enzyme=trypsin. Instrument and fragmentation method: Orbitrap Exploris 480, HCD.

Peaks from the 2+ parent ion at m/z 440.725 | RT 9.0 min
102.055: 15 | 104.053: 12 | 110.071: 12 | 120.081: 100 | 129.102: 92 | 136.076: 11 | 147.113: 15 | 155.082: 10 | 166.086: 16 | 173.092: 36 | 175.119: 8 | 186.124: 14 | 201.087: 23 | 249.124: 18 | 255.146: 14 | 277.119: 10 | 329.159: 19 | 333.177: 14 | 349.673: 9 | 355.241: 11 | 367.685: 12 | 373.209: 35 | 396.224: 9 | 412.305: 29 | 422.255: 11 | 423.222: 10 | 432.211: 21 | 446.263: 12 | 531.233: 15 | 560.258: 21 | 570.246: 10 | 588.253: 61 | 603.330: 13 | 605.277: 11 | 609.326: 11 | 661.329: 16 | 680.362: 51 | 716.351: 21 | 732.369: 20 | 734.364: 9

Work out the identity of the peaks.
| m/z | ion |
|---|---|
| 147.113 | y1 |
| 333.177 | y3 |
| 446.263 | y4 |
| 609.326 | y5 |
| 680.362 | y6 |
| 201.087 | b2 |
| 129.102 | y1-H2O |
| 173.092 | a2 |
| 432.211 | prec-NH3^2 |
| 102.055 | E immonium |
| 136.076 | Y immonium |

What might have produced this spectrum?
AEAYLGEK [secure]

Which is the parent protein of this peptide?
Chaperone protein DnaK (dnaK, A0A1M4T166, Desulfofundulus australicus), residues 103 to 110; the same sequence is also encoded elsewhere (other genes: 1).